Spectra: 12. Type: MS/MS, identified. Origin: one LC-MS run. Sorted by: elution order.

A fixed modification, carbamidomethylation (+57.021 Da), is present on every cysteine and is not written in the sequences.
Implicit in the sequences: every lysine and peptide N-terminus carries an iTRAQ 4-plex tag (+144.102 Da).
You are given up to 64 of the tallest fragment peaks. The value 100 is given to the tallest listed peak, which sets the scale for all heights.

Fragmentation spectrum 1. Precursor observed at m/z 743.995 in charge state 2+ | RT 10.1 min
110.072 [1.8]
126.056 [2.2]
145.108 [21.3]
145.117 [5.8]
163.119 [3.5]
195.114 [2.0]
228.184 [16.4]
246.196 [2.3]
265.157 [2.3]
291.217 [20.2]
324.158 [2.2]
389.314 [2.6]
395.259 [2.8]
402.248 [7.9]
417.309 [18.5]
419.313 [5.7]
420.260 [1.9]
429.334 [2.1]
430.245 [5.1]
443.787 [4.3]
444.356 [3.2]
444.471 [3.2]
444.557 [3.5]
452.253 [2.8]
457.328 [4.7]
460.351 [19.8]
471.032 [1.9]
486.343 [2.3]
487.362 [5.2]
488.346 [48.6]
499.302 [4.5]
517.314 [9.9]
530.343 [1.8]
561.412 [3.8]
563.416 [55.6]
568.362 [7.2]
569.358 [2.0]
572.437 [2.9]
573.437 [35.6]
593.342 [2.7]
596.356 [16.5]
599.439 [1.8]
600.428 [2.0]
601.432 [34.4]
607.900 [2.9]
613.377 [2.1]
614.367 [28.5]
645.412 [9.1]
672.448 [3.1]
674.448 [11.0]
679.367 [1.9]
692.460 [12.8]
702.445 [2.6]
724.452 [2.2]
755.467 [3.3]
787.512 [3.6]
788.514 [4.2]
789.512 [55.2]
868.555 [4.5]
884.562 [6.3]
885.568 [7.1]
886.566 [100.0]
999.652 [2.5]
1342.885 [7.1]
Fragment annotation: 291.217 [y1+ +K], 563.416 [y2+ +K], 692.460 [y3+ +E], 789.512 [y4+ +P], 395.259 [y4++], 886.566 [y5+ +P], 443.787 [y5++], 999.652 [y6+ +L], 417.309 [b1+ +K], 488.346 [b2+ +A], 601.432 [b3+ +L], 674.448 [y3-H2O+], 868.555 [y5-H2O+], 389.314 [a1+], 460.351 [a2+], 573.437 [a3+], 195.114 [int PP], 324.158 [int PPE], 402.248 [int EK], 499.302 [int PEK], 596.356 [int PPEK]
Peptide: KALPPEKK (secure, 99%)
Calculated mass: 1485.9730 Da
Matched intensity: 68%
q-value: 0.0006
Protein: Heterogeneous nuclear ribonucleoprotein U (HNRNPU, Q00839)

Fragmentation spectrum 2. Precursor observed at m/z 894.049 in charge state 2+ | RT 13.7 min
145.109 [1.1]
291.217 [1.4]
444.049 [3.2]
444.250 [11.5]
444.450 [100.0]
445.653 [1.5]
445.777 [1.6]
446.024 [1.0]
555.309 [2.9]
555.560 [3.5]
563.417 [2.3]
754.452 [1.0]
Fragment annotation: 291.217 [y1+ +K], 563.417 [y2+ +K], 754.452 [b4+], 145.109 [intact tag]
Peptide: HAEKIEEVKK (probable, 90%)
Calculated mass: 1786.0800 Da
Matched intensity: 4%
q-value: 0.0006
Protein: Serrate RNA effector molecule homolog (SRRT, Q9BXP5)

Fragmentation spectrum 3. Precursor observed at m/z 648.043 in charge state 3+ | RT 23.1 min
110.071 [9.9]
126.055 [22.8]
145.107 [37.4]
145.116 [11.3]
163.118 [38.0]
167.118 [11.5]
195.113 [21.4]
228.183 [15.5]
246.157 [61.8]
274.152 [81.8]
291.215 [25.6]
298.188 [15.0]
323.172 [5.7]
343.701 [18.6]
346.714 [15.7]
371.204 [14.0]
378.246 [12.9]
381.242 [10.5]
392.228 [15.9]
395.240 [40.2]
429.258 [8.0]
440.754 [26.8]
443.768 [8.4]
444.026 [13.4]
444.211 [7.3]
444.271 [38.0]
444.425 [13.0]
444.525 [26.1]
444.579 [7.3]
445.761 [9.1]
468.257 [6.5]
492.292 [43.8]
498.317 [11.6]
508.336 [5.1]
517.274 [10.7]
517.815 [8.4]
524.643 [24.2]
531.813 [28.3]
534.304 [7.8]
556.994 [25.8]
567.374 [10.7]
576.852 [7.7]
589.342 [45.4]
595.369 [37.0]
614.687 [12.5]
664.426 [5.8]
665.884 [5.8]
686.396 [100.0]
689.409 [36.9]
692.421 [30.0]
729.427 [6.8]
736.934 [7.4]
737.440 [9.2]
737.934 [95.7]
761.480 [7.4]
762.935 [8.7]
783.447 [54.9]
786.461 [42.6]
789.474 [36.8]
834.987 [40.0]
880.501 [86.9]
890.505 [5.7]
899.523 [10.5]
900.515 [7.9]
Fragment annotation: 291.215 [y1+ +K], 378.246 [y2+ +S], 492.292 [y3+ +N], 589.342 [y4+ +P], 686.396 [y5+ +P], 343.701 [y5++], 783.447 [y6+ +P], 392.228 [y6++], 880.501 [y7+ +P], 440.754 [y7++], 576.852 [y8++ +K], 689.409 [y10++ +PQ], 737.934 [y11++ +P], 786.461 [y12++ +P], 524.643 [y12+++], 834.987 [y13++ +P], 556.994 [y13+++], 274.152 [b1+ +E], 371.204 [b2+ +P], 468.257 [b3+ +P], 531.813 [b7++], 729.427 [y11-NH3++], 246.157 [a1+], 167.118 [int PP-CO], 195.113 [int PP], 323.172 [int PPQ], 498.317 [int PQK], 517.274 [int PPPPQ], 595.369 [int PPQK], 692.421 [int PPPQK], 789.474 [int PPPPQK]
Peptide: EPPPPQKPPPPNSK (secure, 99%)
Calculated mass: 1941.1049 Da
Matched intensity: 70%
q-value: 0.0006
Protein: Protein ENL (MLLT1, Q03111)

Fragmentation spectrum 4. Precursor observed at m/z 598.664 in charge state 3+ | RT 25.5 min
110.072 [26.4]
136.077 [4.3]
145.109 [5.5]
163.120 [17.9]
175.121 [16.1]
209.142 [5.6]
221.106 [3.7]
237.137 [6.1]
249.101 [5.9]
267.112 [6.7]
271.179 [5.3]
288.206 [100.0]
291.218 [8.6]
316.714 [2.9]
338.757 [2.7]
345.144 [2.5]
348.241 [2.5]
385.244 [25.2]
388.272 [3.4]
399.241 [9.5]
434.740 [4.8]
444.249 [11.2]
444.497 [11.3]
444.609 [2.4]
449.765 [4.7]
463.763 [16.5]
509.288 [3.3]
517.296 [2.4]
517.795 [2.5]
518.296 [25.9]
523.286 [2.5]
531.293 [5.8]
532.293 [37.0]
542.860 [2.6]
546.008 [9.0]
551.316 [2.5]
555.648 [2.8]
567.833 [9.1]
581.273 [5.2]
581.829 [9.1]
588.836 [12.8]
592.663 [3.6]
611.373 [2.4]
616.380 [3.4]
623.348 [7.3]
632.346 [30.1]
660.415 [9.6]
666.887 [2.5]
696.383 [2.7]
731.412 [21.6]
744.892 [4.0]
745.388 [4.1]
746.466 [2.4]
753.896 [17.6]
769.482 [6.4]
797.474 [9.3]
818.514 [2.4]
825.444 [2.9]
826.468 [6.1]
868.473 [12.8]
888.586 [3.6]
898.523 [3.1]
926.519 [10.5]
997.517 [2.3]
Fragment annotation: 175.121 [y1+ +R], 288.206 [y2+ +L], 531.293 [y4+ +QD], 632.346 [y5+ +T], 731.412 [y6+ +V], 868.473 [y7+ +H], 434.740 [y7++], 997.517 [y8+ +E], 660.415 [b3+ +KGW], 797.474 [b4+ +H], 399.241 [b4++], 926.519 [b5+ +E], 463.763 [b5++], 532.293 [b6++ +H], 581.829 [b7++ +V], 696.383 [b9++ +TQ], 753.896 [b10++ +D], 271.179 [y2-NH3+], 523.286 [b6-H2O++], 623.348 [b8-H2O++], 744.892 [b10-H2O++], 745.388 [b10-NH3++], 769.482 [a4+], 898.523 [a5+], 592.663 [parent-H2O+++], 209.142 [int HV-CO], 237.137 [int HV], 249.101 [int HE-H2O], 267.112 [int HE], 345.144 [int TQD], 110.072 [imm(H)], 145.109 [intact tag]
Peptide: KGWHEHVTQDLR (probable, 90%)
Calculated mass: 1792.9576 Da
Matched intensity: 67%
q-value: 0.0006
Protein: CREB-binding protein (CREBBP, Q92793)

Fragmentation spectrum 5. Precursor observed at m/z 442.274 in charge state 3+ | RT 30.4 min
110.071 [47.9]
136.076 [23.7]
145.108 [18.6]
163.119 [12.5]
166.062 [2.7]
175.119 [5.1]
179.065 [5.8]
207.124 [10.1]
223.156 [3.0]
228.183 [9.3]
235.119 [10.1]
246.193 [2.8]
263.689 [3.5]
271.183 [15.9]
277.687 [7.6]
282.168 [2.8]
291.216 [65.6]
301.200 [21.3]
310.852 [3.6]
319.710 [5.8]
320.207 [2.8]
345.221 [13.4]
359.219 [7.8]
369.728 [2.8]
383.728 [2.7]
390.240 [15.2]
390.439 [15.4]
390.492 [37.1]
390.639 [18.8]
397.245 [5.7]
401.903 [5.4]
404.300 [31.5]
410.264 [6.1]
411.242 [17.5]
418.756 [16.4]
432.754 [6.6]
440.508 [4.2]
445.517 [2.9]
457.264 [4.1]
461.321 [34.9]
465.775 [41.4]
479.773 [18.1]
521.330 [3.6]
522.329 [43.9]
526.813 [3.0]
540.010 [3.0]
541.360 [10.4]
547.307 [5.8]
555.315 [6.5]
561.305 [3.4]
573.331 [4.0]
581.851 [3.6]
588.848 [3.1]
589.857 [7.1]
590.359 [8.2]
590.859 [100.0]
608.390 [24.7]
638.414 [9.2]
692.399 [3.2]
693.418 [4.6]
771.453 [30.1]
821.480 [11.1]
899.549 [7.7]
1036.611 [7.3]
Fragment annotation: 291.216 [y1+ +K], 404.300 [y2+ +L], 461.321 [y3+ +G], 608.390 [y4+ +F], 771.453 [y5+ +Y], 522.329 [y6++ +K], 282.168 [b1+ +H], 277.687 [b2++ +K], 359.219 [b3++ +Y], 432.754 [b4++ +F], 110.071 [imm(H)], 136.076 [imm(Y)], 145.108 [intact tag]
Peptide: HKYFGLK (secure, 99%)
Calculated mass: 1323.8029 Da
Matched intensity: 39%
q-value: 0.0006
Protein: UDP-N-acetylhexosamine pyrophosphorylase (UAP1, Q16222)

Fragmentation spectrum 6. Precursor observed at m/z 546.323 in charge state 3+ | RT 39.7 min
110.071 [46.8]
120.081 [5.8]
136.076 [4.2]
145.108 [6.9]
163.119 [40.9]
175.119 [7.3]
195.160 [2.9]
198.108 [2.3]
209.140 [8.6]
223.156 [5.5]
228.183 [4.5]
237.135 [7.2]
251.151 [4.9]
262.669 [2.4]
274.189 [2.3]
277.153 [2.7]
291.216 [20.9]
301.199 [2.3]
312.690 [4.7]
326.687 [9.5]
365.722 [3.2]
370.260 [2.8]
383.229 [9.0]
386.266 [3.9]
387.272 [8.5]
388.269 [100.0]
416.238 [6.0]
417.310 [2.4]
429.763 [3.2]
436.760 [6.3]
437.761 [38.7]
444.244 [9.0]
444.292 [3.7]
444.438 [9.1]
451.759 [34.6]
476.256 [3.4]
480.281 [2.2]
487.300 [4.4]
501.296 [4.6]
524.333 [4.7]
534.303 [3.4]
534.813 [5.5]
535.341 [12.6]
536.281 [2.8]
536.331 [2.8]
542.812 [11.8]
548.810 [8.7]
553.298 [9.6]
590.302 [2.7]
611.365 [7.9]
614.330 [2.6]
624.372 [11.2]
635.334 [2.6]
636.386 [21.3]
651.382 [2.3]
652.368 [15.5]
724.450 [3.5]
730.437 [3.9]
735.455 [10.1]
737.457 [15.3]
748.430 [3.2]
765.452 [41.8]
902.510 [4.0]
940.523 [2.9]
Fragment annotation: 291.216 [y1+ +K], 388.269 [y2+ +P], 535.341 [y3+ +F], 636.386 [y4+ +T], 735.455 [y5+ +V], 436.760 [y6++ +H], 611.365 [y9++ +HVL], 416.238 [b2+ +RD], 553.298 [b3+ +H], 277.153 [b3++], 652.368 [b4+ +V], 326.687 [b4++], 765.452 [b5+ +L], 383.229 [b5++], 902.510 [b6+ +H], 451.759 [b6++], 501.296 [b7++ +V], 274.189 [y1-NH3+], 370.260 [y2-H2O+], 635.334 [b4-NH3+], 748.430 [b5-NH3+], 542.812 [b8-H2O++], 624.372 [a4+], 737.457 [a5+], 209.140 [int HV-CO], 223.156 [int LH-CO], 237.135 [int HV], 251.151 [int LH], 110.071 [imm(H)], 120.081 [imm(F)]
Peptide: RDHVLHVTFPK (secure, 99%)
Calculated mass: 1635.9453 Da
Matched intensity: 67%
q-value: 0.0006
Protein: Poly(A)-specific ribonuclease PARN (PARN, O95453)

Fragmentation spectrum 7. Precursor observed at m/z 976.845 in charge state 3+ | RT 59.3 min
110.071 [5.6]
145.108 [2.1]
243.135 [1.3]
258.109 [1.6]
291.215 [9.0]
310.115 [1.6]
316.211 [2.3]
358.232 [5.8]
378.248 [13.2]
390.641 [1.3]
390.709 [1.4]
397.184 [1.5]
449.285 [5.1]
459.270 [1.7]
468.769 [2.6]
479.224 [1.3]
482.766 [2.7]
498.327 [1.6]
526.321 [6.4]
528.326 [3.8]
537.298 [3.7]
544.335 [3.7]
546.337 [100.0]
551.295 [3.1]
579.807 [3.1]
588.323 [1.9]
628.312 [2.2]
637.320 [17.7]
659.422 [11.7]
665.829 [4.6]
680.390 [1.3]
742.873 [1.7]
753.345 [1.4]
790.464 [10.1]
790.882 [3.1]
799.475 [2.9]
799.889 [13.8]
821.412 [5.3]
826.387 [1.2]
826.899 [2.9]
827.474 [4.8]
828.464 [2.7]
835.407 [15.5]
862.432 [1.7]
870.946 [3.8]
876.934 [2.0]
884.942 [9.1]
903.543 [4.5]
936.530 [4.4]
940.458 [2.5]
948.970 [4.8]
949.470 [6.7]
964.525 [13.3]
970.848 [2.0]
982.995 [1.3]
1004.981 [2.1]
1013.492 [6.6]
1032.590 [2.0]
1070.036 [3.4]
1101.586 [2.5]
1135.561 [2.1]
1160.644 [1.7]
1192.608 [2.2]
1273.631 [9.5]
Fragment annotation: 291.215 [y1+ +K], 378.248 [y2+ +S], 449.285 [y3+ +A], 546.337 [y4+ +P], 659.422 [y5+ +I], 790.464 [y6+ +M], 903.543 [y7+ +I], 1032.590 [y8+ +E], 1160.644 [y9+ +Q], 982.995 [y18++], 358.232 [b2+ +GR], 526.321 [b4+ +PA], 964.525 [b8+], 482.766 [b8++], 1101.586 [b9+ +H], 551.295 [b9++], 579.807 [b10++ +G], 1273.631 [b11+ +D], 637.320 [b11++], 665.829 [b12++ +G], 742.873 [b14++ +PG], 799.889 [b15++ +N], 835.407 [b16++ +A], 884.942 [b17++ +V], 948.970 [b18++ +Q], 1013.492 [b19++ +E], 1070.036 [b20++ +I], 1135.561 [b21++ +M], 528.326 [y4-H2O+], 628.312 [b11-H2O++], 790.882 [b15-H2O++], 826.899 [b16-NH3++], 940.458 [b18-NH3++], 1004.981 [b19-NH3++], 498.327 [a4+], 936.530 [a8+], 970.848 [parent-H2O+++], 243.135 [int EI], 258.109 [int QE], 310.115 [int HGD], 110.071 [imm(H)], 145.108 [intact tag], 949.470 [b18++ iso1]
Peptide: GRPAPGFHHGDGPGNAVQEIMIPASK (secure, 99%)
Calculated mass: 2927.5068 Da
Matched intensity: 87%
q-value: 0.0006
Protein: Far upstream element-binding protein 1 (FUBP1, Q96AE4)

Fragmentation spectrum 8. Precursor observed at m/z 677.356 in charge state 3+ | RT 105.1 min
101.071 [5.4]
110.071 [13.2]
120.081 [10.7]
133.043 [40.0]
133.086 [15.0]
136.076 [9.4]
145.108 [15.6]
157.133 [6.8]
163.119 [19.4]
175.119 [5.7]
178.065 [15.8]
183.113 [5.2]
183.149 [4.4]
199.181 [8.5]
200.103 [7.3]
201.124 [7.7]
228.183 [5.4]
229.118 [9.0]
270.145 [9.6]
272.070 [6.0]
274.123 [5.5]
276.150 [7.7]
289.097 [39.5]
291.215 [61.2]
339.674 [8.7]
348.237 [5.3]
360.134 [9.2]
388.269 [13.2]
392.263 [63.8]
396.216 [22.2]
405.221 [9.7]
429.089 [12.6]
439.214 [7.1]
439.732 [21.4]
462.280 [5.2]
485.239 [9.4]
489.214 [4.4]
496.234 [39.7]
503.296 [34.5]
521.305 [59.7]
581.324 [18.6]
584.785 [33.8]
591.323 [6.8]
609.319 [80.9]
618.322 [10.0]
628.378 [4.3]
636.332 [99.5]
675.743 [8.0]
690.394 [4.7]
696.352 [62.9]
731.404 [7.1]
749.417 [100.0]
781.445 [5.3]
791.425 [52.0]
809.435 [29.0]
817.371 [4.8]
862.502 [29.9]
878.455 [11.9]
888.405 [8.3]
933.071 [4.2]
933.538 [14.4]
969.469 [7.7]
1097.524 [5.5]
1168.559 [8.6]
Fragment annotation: 291.215 [y1+ +K], 392.263 [y2+ +T], 521.305 [y3+ +E], 636.332 [y4+ +D], 749.417 [y5+ +L], 862.502 [y6+ +I], 933.538 [y7+ +A], 276.150 [b1+ +M], 439.214 [b2+ +Y], 496.234 [b3+ +G], 609.319 [b4+ +I], 696.352 [b5+ +S], 809.435 [b6+ +L], 969.469 [b7+ +C], 1097.524 [b8+ +Q], 1168.559 [b9+ +A], 503.296 [y3-H2O+], 618.322 [y4-H2O+], 731.404 [y5-H2O+], 791.425 [b6-H2O+], 581.324 [a4+], 781.445 [a6+], 183.113 [int IS-H2O], 200.103 [int QA], 201.124 [int IS], 229.118 [int LD], 274.123 [int LC], 289.097 [int CQ], 360.134 [int CQA], 489.214 [int SLCQ], 101.071 [imm(Q)], 133.043 [imm(C(cam))], 136.076 [imm(Y)], 145.108 [intact tag]
Peptide: MYGISLCQAILDETK (secure, 99%)
Calculated mass: 2029.0468 Da
Matched intensity: 75%
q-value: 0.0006
Protein: Annexin A1 (ANXA1, P04083)

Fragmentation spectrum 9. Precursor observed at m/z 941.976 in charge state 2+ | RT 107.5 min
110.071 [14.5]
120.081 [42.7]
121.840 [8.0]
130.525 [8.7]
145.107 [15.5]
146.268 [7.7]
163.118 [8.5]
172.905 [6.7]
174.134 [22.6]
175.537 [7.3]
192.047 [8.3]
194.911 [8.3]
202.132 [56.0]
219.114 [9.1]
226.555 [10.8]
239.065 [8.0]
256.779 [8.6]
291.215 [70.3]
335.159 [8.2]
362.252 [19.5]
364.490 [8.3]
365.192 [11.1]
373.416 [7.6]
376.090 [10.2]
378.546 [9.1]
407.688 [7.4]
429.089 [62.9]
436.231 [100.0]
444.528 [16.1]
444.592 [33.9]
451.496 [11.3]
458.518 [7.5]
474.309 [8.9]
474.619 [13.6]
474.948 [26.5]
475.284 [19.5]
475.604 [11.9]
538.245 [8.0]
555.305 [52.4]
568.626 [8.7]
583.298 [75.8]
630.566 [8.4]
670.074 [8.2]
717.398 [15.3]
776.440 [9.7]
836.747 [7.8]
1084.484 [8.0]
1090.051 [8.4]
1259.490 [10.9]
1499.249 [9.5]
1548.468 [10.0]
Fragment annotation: 291.215 [y1+ +K], 362.252 [y2+ +A], 202.132 [b1+ +G], 365.192 [b2+ +Y], 436.231 [b3+ +A], 583.298 [b4+ +F], 174.134 [a1+], 555.305 [a4+], 219.114 [int AF], 120.081 [imm(F)]
Peptide: GYAFIEFASFEDAK (probable, 90%)
Calculated mass: 1881.9393 Da
Matched intensity: 48%
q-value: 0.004
Protein: Nucleolin (NCL, P19338)

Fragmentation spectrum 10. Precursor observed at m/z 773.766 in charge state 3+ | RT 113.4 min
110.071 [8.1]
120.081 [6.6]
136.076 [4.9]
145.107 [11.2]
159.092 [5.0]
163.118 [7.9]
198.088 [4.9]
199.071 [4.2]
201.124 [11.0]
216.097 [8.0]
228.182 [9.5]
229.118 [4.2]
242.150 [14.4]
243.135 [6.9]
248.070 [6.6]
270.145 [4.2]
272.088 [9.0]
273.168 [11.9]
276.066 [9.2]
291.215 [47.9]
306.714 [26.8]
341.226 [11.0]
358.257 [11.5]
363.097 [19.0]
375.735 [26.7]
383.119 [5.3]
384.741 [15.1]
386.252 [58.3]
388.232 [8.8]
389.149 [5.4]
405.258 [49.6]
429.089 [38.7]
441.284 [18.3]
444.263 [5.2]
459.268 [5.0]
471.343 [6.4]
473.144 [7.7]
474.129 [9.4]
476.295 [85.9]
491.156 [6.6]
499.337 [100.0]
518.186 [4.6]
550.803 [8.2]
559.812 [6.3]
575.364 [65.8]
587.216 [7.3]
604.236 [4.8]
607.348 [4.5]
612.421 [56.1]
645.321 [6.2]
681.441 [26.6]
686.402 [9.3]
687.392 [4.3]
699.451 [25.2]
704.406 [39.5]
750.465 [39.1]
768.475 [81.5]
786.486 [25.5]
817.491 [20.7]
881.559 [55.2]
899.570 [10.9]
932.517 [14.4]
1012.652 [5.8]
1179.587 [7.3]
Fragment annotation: 291.215 [y1+ +K], 405.258 [y2+ +N], 476.295 [y3+ +A], 575.364 [y4+ +V], 704.406 [y5+ +E], 817.491 [y6+ +L], 932.517 [y7+ +D], 1179.587 [y9+ +SC], 273.168 [b2+ +GA], 386.252 [b3+ +I], 499.337 [b4+ +I], 612.421 [b5+ +L], 699.451 [b6+ +S], 786.486 [b7+ +S], 899.570 [b8+ +L], 1012.652 [b9+ +L], 388.232 [y2-NH3+], 459.268 [y3-NH3+], 686.402 [y5-H2O+], 645.321 [y10-H2O++], 681.441 [b6-H2O+], 768.475 [b7-H2O+], 881.559 [b8-H2O+], 358.257 [a3+], 471.343 [a4+], 198.088 [int QS-H2O], 201.124 [int LS], 216.097 [int QS], 229.118 [int DL], 242.150 [int LQ], 243.135 [int LE], 248.070 [int SC], 276.066 [int CD], 363.097 [int SCD], 389.149 [int CDL], 491.156 [int QSCD]
Peptide: GAIILSSLLQSCDLEVANK (secure, 99%)
Calculated mass: 2318.2759 Da
Matched intensity: 75%
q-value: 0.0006
Protein: Pumilio homolog 3 (PUM3, Q15397)

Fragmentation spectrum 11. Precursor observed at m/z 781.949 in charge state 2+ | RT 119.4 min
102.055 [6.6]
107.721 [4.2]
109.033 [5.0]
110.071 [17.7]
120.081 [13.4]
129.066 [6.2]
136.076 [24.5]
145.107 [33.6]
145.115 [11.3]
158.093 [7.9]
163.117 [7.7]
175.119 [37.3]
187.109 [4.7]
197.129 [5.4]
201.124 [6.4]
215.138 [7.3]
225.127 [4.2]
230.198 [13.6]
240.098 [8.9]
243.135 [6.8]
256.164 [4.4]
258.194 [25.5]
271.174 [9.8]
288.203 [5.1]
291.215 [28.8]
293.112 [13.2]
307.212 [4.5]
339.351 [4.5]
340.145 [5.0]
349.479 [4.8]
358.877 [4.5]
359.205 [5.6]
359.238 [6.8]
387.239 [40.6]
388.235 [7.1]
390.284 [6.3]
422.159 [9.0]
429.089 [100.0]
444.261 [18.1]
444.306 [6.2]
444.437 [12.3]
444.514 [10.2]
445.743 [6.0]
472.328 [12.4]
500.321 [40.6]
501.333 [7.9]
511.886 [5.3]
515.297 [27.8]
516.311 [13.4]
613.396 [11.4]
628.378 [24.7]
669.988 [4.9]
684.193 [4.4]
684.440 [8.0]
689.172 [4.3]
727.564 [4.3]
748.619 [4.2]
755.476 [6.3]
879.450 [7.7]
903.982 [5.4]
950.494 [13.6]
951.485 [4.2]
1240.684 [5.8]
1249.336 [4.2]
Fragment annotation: 175.119 [y1+ +R], 288.203 [y2+ +I], 516.311 [y4+ +EV], 879.450 [y7+ +AYE], 950.494 [y8+ +A], 258.194 [b1+ +L], 387.239 [b2+ +E], 500.321 [b3+ +L], 613.396 [b4+ +L], 684.440 [b5+ +A], 755.476 [b6+ +A], 158.093 [y1-NH3+], 271.174 [y2-NH3+], 230.198 [a1+], 359.238 [a2+], 472.328 [a3+], 256.164 [int LAA], 102.055 [imm(E)], 136.076 [imm(Y)]
Peptide: LELLAAYEEVIR (secure, 99%)
Calculated mass: 1561.8837 Da
Matched intensity: 37%
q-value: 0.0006
Protein: Drebrin (DBN1, Q16643)

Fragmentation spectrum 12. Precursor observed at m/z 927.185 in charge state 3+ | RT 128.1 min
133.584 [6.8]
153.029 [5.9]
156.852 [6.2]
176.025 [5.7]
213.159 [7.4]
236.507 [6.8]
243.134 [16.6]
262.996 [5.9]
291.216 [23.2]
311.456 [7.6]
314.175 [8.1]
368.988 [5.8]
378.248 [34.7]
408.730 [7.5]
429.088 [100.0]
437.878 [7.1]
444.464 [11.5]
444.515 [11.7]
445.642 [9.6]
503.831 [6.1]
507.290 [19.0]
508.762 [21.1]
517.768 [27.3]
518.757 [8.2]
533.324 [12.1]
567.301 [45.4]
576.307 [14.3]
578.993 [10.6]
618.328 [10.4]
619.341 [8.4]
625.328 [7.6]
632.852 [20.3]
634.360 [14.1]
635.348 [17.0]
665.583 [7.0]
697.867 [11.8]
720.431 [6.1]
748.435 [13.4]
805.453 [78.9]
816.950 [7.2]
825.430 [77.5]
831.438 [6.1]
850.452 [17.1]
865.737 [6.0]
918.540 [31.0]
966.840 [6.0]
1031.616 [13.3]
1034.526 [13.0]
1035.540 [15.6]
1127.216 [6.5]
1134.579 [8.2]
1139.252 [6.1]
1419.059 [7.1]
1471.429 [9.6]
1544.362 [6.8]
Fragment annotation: 291.216 [y1+ +K], 378.248 [y2+ +S], 507.290 [y3+ +E], 635.348 [y4+ +Q], 748.435 [y5+ +I], 805.453 [y6+ +G], 918.540 [y7+ +L], 1031.616 [y8+ +L], 533.324 [b4+], 634.360 [b5+ +T], 850.452 [b7+ +TD], 618.328 [y4-NH3+], 1034.526 [b9-H2O+]
Peptide: FLGATTDTTVLEANAVLLGIQESK (probable, 90%)
Calculated mass: 2778.5259 Da
Matched intensity: 34%
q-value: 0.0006
Protein: Small ribosomal subunit protein bS1m (MRPS28, Q9Y2Q9)

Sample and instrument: The sample material stems from Homo sapiens. iTRAQ 4-plex labelled peptides from HCT116 clones, SCX fractionation, reversed-phase LC-MS/MS on LTQ Orbitrap Velos with HCD (and CID) fragmentation. The protein sample was treated with trypsin for digestion. The mass spectrometer used for acquisition was LTQ Orbitrap Velos.